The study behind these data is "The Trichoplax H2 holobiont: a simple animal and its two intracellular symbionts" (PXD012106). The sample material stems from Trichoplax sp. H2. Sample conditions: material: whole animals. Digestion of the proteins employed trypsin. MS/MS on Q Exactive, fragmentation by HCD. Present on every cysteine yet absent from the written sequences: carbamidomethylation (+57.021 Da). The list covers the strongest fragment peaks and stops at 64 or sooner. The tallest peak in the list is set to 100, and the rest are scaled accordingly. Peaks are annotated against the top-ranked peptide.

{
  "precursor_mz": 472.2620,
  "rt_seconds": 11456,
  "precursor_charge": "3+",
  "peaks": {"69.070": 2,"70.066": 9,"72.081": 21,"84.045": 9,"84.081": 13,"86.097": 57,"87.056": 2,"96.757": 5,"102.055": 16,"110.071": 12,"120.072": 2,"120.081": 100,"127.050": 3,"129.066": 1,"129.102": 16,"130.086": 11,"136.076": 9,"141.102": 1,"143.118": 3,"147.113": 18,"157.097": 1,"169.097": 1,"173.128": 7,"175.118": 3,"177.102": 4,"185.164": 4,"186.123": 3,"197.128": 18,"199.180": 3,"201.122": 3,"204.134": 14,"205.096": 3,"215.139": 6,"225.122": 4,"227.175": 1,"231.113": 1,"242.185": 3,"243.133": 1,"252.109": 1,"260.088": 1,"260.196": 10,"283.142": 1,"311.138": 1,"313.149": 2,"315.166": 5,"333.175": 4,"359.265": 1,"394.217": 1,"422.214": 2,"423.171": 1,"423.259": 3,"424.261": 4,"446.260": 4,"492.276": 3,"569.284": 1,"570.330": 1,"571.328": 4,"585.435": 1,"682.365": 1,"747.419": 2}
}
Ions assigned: 147.113 y1, 204.134 y2, 333.175 y3, 446.260 y4, 747.419 y7, 492.276 y9^2+, 205.096 b2, 569.284 b5, 129.102 y1-H2O, 130.086 y1-NH3, 186.123 y2-H2O, 315.166 y3-H2O, 177.102 a2, 173.128 int VT-CO, 199.180 int LI-CO, 201.122 int VT, 215.139 int IE-CO, 225.122 int IE-H2O, 227.175 int LI, 243.133 int IE, 252.109 int NH, 422.214 int GLNH, 72.081 imm(V), 84.045 imm(E-H2O), 84.081 imm(K-NH3), 86.097 imm(L/I), 87.056 imm(N), 102.055 imm(E), 110.071 imm(H), 120.081 imm(F)
Proposed peptide: FGLNHVTSLIEGK
Probability correct: 99%
Molecular formula: C64H103N17O19
Mass error: +1.8 ppm
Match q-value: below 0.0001
From protein: 60S ribosomal protein L7a (TRIADDRAFT_37190, B3RP05)
Location: 137-149
Neutral mass: 1413.764 Da
Order taken from the database: F1-G2, L3-N4, T7-L9